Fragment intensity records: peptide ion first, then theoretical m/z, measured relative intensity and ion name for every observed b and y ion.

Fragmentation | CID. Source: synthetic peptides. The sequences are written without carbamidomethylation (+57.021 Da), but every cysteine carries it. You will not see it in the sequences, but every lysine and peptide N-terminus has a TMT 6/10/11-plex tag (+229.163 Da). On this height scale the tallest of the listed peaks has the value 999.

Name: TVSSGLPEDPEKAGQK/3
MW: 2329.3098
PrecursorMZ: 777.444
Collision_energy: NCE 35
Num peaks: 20
331.218 10 b1
376.276 30 y1
430.286 10 b2
495.329 60 y5(2+)
517.318 10 b3
561.356 20 y3
604.350 10 b4
608.377 999 y7(2+)
632.393 20 y4
661.372 50 b5
665.890 30 y8(2+)
849.969 20 b12(2+)
863.991 20 y12(2+)
885.488 50 b13(2+)
907.507 20 y13(2+)
951.023 20 y14(2+)
978.028 10 b15(2+)
1000.551 30 b8
1115.578 400 b9
1215.746 20 y7

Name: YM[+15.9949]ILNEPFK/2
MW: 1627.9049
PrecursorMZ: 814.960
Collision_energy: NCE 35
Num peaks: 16
376.276 170 y1
393.234 160 b1
523.344 30 y2
540.269 110 b2
620.397 999 y3
653.353 110 b3
749.440 120 y4
766.437 180 b4
863.482 270 y5
880.480 120 b5
976.567 210 y6
1009.523 569 b6
1089.651 130 y7
1106.575 10 b7
1236.686 80 y8
1253.644 80 b8

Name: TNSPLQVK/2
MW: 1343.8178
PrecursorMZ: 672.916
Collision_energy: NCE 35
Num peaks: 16
331.218 160 b1
358.747 40 y4(2+)
376.276 659 y1
407.273 30 y5(2+)
445.261 280 b2
475.344 400 y2
532.293 519 b3
603.403 270 y3
629.346 100 b4
716.487 90 y4
742.430 190 b5
813.540 999 y5
870.488 509 b6
900.572 350 y6
969.557 440 b7
1014.615 320 y7

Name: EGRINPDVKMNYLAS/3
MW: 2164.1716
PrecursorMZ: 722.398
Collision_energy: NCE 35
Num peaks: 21
286.671 54 b3(2+)
359.213 54 b1
400.235 135 b5(2+)
448.761 54 b6(2+)
506.275 999 b7(2+)
555.809 108 b8(2+)
572.335 837 b3
577.826 27 y8(2+)
685.419 27 b4
734.438 81 b9(2+)
799.462 135 b5
856.980 216 b11(2+)
903.990 135 y14(2+)
938.511 351 b12(2+)
995.053 135 b13(2+)
1011.542 135 b7
1030.572 27 b14(2+)
1055.576 54 y7
1110.610 27 b8
1154.644 351 y8
1366.724 27 y10

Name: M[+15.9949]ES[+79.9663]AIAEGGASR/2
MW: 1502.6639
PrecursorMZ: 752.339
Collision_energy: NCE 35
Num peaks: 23
262.151 30 y2
333.188 40 y3
377.206 110 b1
390.210 50 y4
416.220 20 y9(2+)
447.231 929 y5
506.248 250 b2
564.240 110 y11(2+)
576.274 460 y6
647.311 879 y7
673.247 140 b3
744.284 290 b4
760.395 210 y8
831.432 999 y9
857.368 490 b5
928.405 210 b6
998.430 250 y10
1057.447 380 b7
1114.469 50 b8
1127.473 30 y11
1171.490 30 b9
1242.527 50 b10
1329.560 30 b11

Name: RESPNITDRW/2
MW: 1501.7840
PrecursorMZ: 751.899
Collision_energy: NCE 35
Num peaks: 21
345.682 31 y5(2+)
361.198 430 y2
386.271 108 b1
407.224 15 b5(2+)
463.766 15 b6(2+)
476.225 15 y3
514.290 15 b7(2+)
515.314 77 b2
571.804 261 b8(2+)
577.273 31 y4
602.346 46 b3
649.854 999 b9(2+)
690.357 31 y5
699.399 31 b4
813.442 31 b5
901.453 61 y7
926.526 31 b6
988.485 169 y8
1027.573 31 b7
1117.527 123 y9
1142.600 738 b8

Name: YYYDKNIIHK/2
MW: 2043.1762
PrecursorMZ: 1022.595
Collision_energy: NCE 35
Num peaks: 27
376.276 200 y1
393.234 60 b1
513.335 320 y2
556.297 80 b2
596.326 10 b5(2+)
605.905 400 y6(2+)
626.419 150 y3
653.348 30 b6(2+)
663.419 20 y7(2+)
709.890 100 b7(2+)
719.360 50 b3
739.503 60 y4
744.951 50 y8(2+)
766.432 120 b8(2+)
826.482 90 y9(2+)
834.387 999 b4
834.961 330 b9(2+)
853.546 90 y5
1191.645 60 b5
1210.804 699 y6
1305.688 120 b6
1325.831 70 y7
1418.772 220 b7
1488.894 70 y8
1531.856 350 b8
1651.957 90 y9
1668.915 220 b9

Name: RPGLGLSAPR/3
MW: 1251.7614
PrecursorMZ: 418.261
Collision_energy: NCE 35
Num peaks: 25
175.119 210 y1
193.639 60 b1(2+)
215.624 10 y4(2+)
270.676 60 b3(2+)
272.172 130 y2
327.218 40 b4(2+)
343.209 180 y3
355.729 120 b5(2+)
357.219 40 y7(2+)
385.730 50 y8(2+)
386.271 70 b1
430.241 549 y4
434.256 50 y9(2+)
455.787 500 b7(2+)
483.324 40 b2
491.306 999 b8(2+)
540.346 220 b3
543.325 120 y5
600.346 280 y6
710.451 10 b5
713.430 20 y7
770.452 20 y8
867.505 60 y9
910.567 20 b7
981.604 20 b8